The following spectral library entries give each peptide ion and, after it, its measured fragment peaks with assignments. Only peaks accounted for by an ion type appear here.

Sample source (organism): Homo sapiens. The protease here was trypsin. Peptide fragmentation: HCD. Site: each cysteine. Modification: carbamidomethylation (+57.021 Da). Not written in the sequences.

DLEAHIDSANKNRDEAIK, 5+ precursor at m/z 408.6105
    {102.056, 6} "immonium E"
    {110.072, 18} "immonium H"
    {129.103, 30} "y1-H2O"
    {130.087, 23} "y1-NH3"
    {147.113, 24} "y1"
    {201.124, 100} "a2"
    {209.104, 9} "int AH"
    {215.140, 6} "int LE-CO"
    {229.119, 10} "b2"
    {243.134, 3} "int LE"
    {260.197, 4} "y2"
    {320.136, 9} "int EAH-H2O"
    {338.146, 6} "int EAH"
    {415.891, 16} "y11^3+"
    {423.229, 10} "y7^2+"
    {487.276, 9} "y8^2+"
    {491.928, 6} "y13^3+"
    {492.264, 7} "y13^3+ iso1"
    {535.785, 4} "y9-NH3^2+"
    {537.615, 11} "y14^3+"
    {544.299, 13} "y9^2+"
    {548.247, 8} "b5-H2O"
    {561.292, 5} "y15^3+"
    {604.310, 4} "y16^3+"
    {623.333, 5} "y11^2+"
    {680.846, 8} "y12^2+"
    {737.388, 4} "y13^2+"
Chance of being right: 0.99

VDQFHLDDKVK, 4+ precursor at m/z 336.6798
    {110.071, 24} "immonium H"
    {120.081, 23} "immonium F"
    {129.102, 100} "y1-H2O"
    {130.086, 57} "y1-NH3"
    {147.113, 77} "y1"
    {179.129, 8} "y3-NH3^2+"
    {245.155, 42} "y4^2+"
    {246.181, 27} "y2"
    {343.198, 7} "int DKV"
    {366.177, 10} "int HLD"
    {374.277, 12} "y3"
    {427.740, 33} "y7^2+"
    {458.226, 8} "int DDKV"
    {481.204, 10} "int HLDD"
    {489.303, 10} "y4"
    {501.273, 8} "y8^2+"
    {513.247, 7} "int FHLD"
    {556.790, 15} "y9-NH3^2+"
    {604.330, 23} "y5"
    {717.414, 28} "y6"
Chance of being right: 0.99